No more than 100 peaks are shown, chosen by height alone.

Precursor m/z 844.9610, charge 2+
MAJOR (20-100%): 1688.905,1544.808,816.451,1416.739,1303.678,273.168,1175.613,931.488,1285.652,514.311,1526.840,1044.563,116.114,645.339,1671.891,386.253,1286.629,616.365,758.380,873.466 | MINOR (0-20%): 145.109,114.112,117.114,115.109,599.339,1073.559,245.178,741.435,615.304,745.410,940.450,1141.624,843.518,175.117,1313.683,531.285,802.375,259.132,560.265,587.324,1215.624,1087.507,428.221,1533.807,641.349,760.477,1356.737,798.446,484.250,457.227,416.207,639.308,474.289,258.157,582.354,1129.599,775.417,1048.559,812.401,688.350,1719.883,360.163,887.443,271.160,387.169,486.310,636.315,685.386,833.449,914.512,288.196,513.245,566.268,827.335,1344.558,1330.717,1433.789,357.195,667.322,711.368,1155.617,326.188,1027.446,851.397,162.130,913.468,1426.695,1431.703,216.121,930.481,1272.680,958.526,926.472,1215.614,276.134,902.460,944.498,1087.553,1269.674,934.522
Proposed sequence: [+144.1021]-QIQMLDAENTLLR
How sure: 99%
Other candidates: none in contention
Modifications: an iTRAQ 4-plex tag on the N-terminus
Elemental formula: C69[13C]3H125N20[15N]O23S
Calculated mass: 1687.9049 Da
Explained intensity: 56%
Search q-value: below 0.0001
From protein: Uncharacterized protein (DN052_15095, A0A2W1KBE9)
Residues: 43-55
Protein's organism: Acidithiobacillus ferrooxidans
What each peak is:
m/z 114.11: reporter
m/z 115.11: reporter
m/z 116.11: reporter
m/z 117.11: reporter
m/z 145.11: tag ion
m/z 175.12: y1+
m/z 245.18: a1+
m/z 273.17: b1+
m/z 386.25: b2+
m/z 486.31: a3+
m/z 514.31: b3+
m/z 599.34: y5-NH3+
m/z 616.37: y5+
m/z 645.34: b4+
m/z 745.41: y6+
m/z 798.45: y7-H2O+
m/z 816.45: y7+
m/z 873.47: b6+
m/z 913.47: y8-H2O+
m/z 926.47: b7-H2O+
m/z 931.49: y8+
m/z 944.50: b7+
m/z 1044.56: y9+
m/z 1073.56: b8+
m/z 1175.61: y10+
m/z 1285.65: y11-H2O+
m/z 1286.63: y11-NH3+
m/z 1303.68: y11+
m/z 1416.74: y12+
m/z 1688.91: p+

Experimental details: Source species: Acidithiobacillus ferrooxidans ATCC 53993. The sample: strain: ATCC 53993; material: cells; itraq mix: control (114), adapted to 100 mM CdSO4 (115), 60 min shock in 75 mM CdSO4 (116). Cleavage enzyme: trypsin. Data were collected on TripleTOF 5600.